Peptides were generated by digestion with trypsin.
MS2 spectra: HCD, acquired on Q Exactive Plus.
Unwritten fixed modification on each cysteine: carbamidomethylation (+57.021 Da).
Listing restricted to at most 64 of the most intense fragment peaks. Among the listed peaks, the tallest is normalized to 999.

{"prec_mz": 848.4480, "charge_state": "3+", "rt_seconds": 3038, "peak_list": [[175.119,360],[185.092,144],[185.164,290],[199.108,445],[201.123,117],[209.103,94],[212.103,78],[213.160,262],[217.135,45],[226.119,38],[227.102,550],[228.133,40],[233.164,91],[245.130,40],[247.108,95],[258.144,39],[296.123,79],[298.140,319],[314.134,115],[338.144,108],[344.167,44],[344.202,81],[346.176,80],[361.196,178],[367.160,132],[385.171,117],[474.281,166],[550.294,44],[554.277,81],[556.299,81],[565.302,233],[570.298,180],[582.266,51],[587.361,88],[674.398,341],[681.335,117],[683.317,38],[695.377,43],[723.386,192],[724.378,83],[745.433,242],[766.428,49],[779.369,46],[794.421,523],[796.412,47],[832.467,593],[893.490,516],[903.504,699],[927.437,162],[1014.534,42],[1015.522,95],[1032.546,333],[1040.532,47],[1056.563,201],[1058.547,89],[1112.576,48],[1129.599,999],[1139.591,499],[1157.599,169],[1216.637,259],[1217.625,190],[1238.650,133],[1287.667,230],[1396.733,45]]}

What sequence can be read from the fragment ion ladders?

The precursor has m/z 848.4480 and charge 3+, which gives a neutral mass of 2542.322 Da.

y series from the C-terminal end, starting value H2O + H+ (19.018):
y1 175.119: +156.101 = R
y2 361.196: +186.077 = W
y3 474.281: +113.085 = L/I
y4 587.361: +113.080 = L/I
y5 674.398: +87.037 = S
y6 745.433: +71.035 = A
y7 832.467: +87.034 = S
y8 903.504: +71.037 = A
y9 1032.546: +129.042 = E
y10 1129.599: +97.053 = P
y11 1216.637: +87.038 = S
y12 1287.667: +71.030 = A
Whole peptide (MH+) minus the last y ion: 1255.66 = a gap, not read here

Stepping through the b ions from the N-terminus, beginning from a proton (1.007):
b2 213.160: +212.153 = a gap, perhaps L/I + V
b3 344.202: +131.042 = M
b ion 723.386: +379.184 = a gap, not read here
b ion 794.421: +71.035 = A
b ion 893.490: +99.069 = V
b ion 1157.599: +264.109 = a gap, perhaps T + Y

Joining the ladders at b 1157.599 and y 1287.667: 99.07 = V

Together the steps give [212.153 Da]M[379.184 Da]AV[264.109 Da]VASPEASASLLWR, with each open stretch written as its mass. Read L as L or I.

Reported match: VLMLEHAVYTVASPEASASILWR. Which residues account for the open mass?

The gap of 212.153 is VL, calculated 212.152.
The gap of 379.184 is LEH, calculated 379.186.
The gap of 264.109 is YT, calculated 264.111.
The peptide's calculated mass is 2542.325 Da.

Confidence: firm
Peak annotations: 175.119 -> y1+ | 185.092 -> internal SP | 185.164 -> a2+ | 199.108 -> internal PE-CO | 201.123 -> internal TV | 209.103 -> internal HA | 213.160 -> b2+ | 217.135 -> internal LM-CO | 227.102 -> internal PE | 245.130 -> internal LM | 258.144 -> internal VAS | 296.123 -> internal SPE-H2O | 298.140 -> internal PEA | 314.134 -> internal SPE | 338.144 -> internal EHA | 344.202 -> b3+ | 361.196 -> y2+ | 385.171 -> internal ASPE | 474.281 -> y3+ | 556.299 -> y10-H2O++ | 565.302 -> y10++ | 570.298 -> b10-H2O++ | 587.361 -> y4+ | 674.398 -> y5+ | 723.386 -> b6+ | 745.433 -> y6+ | 766.428 -> a7+ | 794.421 -> b7+ | 832.467 -> y7+ | 893.490 -> b8+ | 903.504 -> y8+ | 1014.534 -> y9-H2O+ | 1015.522 -> y9-NH3+ | 1032.546 -> y9+ | 1112.576 -> y10-NH3+ | 1129.599 -> y10+ | 1139.591 -> b10-H2O+ | 1157.599 -> b10+ | 1216.637 -> y11+ | 1238.650 -> b11-H2O+ | 1287.667 -> y12+ | 1396.733 -> b13-H2O+